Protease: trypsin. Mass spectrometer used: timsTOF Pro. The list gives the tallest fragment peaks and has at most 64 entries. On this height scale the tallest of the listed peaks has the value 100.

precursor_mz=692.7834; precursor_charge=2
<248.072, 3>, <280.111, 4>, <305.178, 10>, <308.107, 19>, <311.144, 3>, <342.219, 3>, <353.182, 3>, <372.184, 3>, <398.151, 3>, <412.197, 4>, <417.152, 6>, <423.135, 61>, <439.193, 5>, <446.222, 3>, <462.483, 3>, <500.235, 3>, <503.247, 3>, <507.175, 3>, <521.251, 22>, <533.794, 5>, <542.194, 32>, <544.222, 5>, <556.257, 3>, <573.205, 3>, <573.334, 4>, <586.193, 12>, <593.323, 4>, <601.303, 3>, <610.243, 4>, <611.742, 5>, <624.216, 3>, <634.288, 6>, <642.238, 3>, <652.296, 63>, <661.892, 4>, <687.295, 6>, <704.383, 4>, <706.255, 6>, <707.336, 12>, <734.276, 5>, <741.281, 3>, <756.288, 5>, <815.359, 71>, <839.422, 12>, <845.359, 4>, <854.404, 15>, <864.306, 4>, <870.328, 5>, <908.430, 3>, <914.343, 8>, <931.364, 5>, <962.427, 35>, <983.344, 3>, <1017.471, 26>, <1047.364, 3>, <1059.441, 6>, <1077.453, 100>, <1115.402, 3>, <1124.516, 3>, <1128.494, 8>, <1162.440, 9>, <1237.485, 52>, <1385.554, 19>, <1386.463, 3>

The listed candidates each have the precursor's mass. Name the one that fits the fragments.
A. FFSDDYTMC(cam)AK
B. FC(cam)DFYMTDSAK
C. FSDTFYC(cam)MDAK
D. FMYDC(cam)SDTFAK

B.

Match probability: 0.99
Matched peaks: 280.111 a2, 305.178 y3, 308.107 b2, 423.135 b3, 503.247 y5-H2O, 521.251 y5, 586.193 internal C(cam)DFY, 610.243 y10-H2O^2, 634.288 y6-H2O, 652.296 y6, 815.359 y7, 864.306 b6, 962.427 y8, 1059.441 y9-H2O, 1077.453 y9, 1237.485 y10